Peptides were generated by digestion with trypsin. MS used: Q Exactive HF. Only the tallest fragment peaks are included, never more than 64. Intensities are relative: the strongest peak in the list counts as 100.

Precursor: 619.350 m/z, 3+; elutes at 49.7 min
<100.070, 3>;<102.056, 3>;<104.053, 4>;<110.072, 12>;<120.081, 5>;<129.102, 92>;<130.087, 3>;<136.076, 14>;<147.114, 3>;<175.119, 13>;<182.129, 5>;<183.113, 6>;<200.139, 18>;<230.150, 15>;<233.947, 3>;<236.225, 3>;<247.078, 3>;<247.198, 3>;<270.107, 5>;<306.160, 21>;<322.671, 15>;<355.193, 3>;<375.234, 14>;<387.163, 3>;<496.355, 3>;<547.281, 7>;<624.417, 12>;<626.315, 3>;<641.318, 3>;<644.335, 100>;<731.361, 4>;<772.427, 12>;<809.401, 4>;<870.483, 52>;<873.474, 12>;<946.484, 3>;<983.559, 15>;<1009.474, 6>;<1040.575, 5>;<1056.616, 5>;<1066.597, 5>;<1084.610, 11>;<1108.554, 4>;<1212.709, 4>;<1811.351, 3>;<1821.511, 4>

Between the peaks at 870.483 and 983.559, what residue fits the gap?
A gap of 113.076 fits leucine or isoleucine (L/I), residue mass 113.084.

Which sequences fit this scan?
LRLLQMDLTKPGDISR - 99%

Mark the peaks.
175.12 (y1), 375.23 (y3), 547.28 (y5), 644.34 (y6), 322.67 (y6++), 772.43 (y7), 873.47 (y8), 496.36 (b4), 624.42 (b5), 870.48 (b7), 983.56 (b8), 1084.61 (b9), 1212.71 (b10), 1066.60 (b9-H2O), 1056.62 (a9), 230.15 (int(TK)), 270.11 (int(PGD)), 104.05 (immonium M)

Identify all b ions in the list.
b4, b5, b7, b8, b9 and b10.

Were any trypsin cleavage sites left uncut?
Yes: after R2 (1 in all).